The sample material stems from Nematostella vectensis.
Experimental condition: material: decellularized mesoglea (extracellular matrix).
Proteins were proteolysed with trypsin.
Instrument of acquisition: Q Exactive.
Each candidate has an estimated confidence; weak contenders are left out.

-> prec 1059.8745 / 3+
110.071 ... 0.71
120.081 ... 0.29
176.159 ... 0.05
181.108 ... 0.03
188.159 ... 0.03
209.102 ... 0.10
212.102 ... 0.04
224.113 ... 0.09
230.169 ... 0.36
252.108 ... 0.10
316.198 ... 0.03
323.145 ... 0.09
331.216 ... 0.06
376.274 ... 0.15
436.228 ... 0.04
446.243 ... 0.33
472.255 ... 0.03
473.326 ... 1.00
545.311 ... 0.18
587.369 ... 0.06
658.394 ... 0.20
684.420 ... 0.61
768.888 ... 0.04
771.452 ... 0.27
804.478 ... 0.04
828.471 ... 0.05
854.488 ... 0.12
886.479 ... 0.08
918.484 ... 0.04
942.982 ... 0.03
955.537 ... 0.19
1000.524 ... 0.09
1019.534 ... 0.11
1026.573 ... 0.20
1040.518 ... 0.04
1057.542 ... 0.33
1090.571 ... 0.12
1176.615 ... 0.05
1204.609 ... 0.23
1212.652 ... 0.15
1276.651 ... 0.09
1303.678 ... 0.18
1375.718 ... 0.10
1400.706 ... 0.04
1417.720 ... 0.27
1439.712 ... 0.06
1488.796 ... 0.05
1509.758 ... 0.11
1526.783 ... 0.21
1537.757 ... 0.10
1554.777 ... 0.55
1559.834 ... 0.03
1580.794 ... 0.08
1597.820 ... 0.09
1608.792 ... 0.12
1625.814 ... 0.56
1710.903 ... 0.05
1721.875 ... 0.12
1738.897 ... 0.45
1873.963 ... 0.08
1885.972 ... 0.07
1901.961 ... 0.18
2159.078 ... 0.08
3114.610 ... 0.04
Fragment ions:
  376.274 y1+
  473.326 y2+
  587.369 y3+
  684.420 y4+
  771.452 y5+
  918.484 y6+
  1019.534 y7+
  1090.571 y8+
  1276.651 y9+
  1439.712 y10+
  331.216 b1+
  446.243 b2+
  545.311 b3+
  658.394 b4+
  886.479 b6+
  1000.524 b8+
  1057.542 b9+
  1204.609 b10+
  1303.678 b11+
  1417.720 b12+
  1554.777 b13+
  1625.814 b14+
  1738.897 b15+
  1901.961 b16+
  2159.078 b18+
  854.488 y6-CH4SO+
  955.537 y7-CH4SO+
  1026.573 y8-CH4SO+
  1212.652 y9-CH4SO+
  1375.718 y10-CH4SO+
  1488.796 y11-CH4SO+
  1559.834 y12-CH4SO+
  1040.518 b9-NH3+
  1400.706 b12-NH3+
  1537.757 b13-NH3+
  768.888 b13-H2O++
  1608.792 b14-NH3+
  1721.875 b15-NH3+
  1176.615 a10+
  1526.783 a13+
  1597.820 a14+
  1710.903 a15+
  1873.963 a16+
  181.108 internal HA-CO
  209.102 internal HA
  212.102 internal PN
  224.113 internal NH-CO
  252.108 internal NH
  323.145 internal NHA
  436.228 internal NHAL
  110.071 imm. H
  120.081 imm. F
  230.169 intact tag
Assignment: [TMT6plex]-TDVINNGGGFVNHALYWATM[Oxidation]SPNPK[TMT6plex], 99%
Modifications: a TMT 6/10/11-plex tag on the N-terminus, oxidation on M20 and a TMT 6/10/11-plex tag on K25
Molecular formula: C137[13C]8H219N35[15N]2O41S
Precursor error: -3.2 ppm
Intensity explained: 95%
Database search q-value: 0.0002
From protein: Superoxide dismutase (NEMVEDRAFT_v1g94316, A7RUV6)
Protein positions: 63-87
Species: Nematostella vectensis
Precursor neutral mass: 3176.602 Da
Order not shown by the fragments: none